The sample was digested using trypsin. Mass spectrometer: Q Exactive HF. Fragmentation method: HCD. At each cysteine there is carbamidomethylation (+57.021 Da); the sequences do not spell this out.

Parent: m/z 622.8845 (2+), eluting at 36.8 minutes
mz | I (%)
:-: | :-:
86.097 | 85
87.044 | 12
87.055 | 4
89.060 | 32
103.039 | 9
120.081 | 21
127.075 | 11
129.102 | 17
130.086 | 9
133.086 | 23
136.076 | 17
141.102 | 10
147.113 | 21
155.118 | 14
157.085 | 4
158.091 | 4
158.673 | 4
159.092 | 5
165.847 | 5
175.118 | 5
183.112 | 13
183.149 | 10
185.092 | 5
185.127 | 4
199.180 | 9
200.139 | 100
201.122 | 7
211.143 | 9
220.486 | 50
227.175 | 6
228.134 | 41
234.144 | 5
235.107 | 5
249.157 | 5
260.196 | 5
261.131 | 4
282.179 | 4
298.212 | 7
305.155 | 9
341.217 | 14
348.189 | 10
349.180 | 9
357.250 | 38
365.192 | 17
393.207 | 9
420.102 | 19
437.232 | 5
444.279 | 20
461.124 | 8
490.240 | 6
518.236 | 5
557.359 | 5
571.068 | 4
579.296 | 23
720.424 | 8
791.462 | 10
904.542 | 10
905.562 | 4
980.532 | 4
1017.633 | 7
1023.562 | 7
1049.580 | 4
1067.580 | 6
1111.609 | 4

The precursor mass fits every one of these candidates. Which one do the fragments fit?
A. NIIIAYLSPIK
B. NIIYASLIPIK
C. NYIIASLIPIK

A fits best. Count of matched b and y ions: 11 for A, 7 for B and 3 for C.

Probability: 99%
Peak labels:
  86.097 imm(L/I)
  87.055 a1
  129.102 y1-H2O
  130.086 y1-NH3
  136.076 imm(Y)
  147.113 y1
  183.112 LS-H2O internal
  183.149 PI-CO internal
  185.092 SP internal
  185.127 IA internal
  199.180 II-CO internal
  200.139 a2
  201.122 LS internal
  211.143 PI internal
  227.175 II internal
  228.134 b2
  235.107 AY internal
  260.196 y2
  298.212 IIA internal
  341.217 b3
  348.189 IAY internal
  357.250 y3
  444.279 y4
  557.359 y5
  720.424 y6
  791.462 y7
  904.542 y8
  1017.633 y9